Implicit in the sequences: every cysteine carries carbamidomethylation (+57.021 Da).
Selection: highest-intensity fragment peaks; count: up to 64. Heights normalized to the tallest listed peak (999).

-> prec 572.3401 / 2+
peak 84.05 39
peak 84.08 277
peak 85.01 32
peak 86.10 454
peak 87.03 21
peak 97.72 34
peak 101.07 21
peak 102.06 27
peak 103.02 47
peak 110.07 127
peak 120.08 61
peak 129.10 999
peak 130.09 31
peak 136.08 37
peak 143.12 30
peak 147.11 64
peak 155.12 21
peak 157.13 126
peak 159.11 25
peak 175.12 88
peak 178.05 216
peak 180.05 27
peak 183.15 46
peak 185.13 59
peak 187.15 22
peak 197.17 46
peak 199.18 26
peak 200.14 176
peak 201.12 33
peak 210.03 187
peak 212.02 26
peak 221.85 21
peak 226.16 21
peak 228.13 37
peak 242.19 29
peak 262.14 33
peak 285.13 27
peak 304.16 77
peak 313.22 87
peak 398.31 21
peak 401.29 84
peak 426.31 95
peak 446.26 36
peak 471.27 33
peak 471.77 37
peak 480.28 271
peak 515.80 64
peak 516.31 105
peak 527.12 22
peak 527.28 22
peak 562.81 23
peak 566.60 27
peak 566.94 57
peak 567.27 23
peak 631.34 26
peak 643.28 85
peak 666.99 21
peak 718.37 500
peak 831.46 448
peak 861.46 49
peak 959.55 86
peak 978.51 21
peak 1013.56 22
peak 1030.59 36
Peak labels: 175.12 y1 | 401.29 y3 | 516.31 y4 | 631.34 y5 | 718.37 y6 | 831.46 y7 | 959.55 y8 | 480.28 y8²⁺ | 1030.59 y9 | 515.80 y9²⁺ | 185.13 b2 | 313.22 b3 | 426.31 b4 | 471.27 y8-H2O²⁺ | 471.77 y8-NH3²⁺ | 1013.56 y9-NH3 | 157.13 a2 | 398.31 a4 | 200.14 internal AK | 201.12 internal IS | 242.19 internal KI | 84.08 immonium K-NH3 | 86.10 immonium L/I
Proposed peptide: LAKISDDIIR (prob. 0.99)
Mods: none
Molecular formula: C50H90N14O16
Precursor error: -0.2 ppm
Intensity explained: 53%
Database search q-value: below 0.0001
Protein's organism: Staphylococcus aureus
Neutral mass: 1142.666 Da
Stretches of unproven order: none

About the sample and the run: This one is from Staphylococcus aureus. enzyme=trypsin.